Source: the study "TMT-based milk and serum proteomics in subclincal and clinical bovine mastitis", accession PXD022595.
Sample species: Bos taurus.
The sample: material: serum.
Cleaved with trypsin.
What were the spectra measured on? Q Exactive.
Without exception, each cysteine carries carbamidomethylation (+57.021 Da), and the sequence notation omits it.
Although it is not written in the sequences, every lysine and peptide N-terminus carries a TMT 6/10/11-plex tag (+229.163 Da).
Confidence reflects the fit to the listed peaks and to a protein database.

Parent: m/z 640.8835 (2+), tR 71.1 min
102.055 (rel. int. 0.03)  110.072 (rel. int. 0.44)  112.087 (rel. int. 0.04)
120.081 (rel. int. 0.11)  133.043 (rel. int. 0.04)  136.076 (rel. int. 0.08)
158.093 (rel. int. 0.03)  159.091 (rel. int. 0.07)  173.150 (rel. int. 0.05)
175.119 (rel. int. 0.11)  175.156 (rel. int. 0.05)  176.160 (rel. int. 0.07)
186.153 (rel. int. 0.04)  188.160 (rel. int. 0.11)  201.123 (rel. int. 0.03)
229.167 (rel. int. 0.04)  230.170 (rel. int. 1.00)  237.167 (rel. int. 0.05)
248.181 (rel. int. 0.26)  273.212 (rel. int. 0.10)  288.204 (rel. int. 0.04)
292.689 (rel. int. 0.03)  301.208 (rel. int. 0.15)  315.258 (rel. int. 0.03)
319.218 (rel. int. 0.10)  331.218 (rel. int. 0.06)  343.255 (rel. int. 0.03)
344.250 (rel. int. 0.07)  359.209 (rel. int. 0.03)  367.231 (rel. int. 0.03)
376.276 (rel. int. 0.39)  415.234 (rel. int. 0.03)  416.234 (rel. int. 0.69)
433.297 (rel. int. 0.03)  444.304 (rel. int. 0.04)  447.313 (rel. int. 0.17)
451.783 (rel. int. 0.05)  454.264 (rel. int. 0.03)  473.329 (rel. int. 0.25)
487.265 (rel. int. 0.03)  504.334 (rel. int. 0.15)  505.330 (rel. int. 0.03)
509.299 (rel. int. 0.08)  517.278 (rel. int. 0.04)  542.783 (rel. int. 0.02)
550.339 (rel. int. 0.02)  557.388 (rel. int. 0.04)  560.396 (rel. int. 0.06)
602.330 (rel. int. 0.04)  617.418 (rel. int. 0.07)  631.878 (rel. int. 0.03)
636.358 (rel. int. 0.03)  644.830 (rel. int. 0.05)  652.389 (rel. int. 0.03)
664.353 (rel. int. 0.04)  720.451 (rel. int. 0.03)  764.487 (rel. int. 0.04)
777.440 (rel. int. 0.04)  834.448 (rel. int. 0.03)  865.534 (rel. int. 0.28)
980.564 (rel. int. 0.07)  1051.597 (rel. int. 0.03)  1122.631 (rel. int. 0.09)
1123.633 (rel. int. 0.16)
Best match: AN(+0.98)TFLGAK (secure, 99%)
Precursor error: -1.4 ppm | Bonds covered: 7 of 7 | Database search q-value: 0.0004
Annotation:
376.276: y1
447.313: y2
504.334: y3
617.418: y4
764.487: y5
865.534: y6
980.564: y7
301.208: b1
416.234: b2
517.278: b3
664.353: b4
777.440: b5
834.448: b6
273.212: a1
636.358: a4
631.878: precursor-H2O 2+
120.081: imm F
230.170: intact tag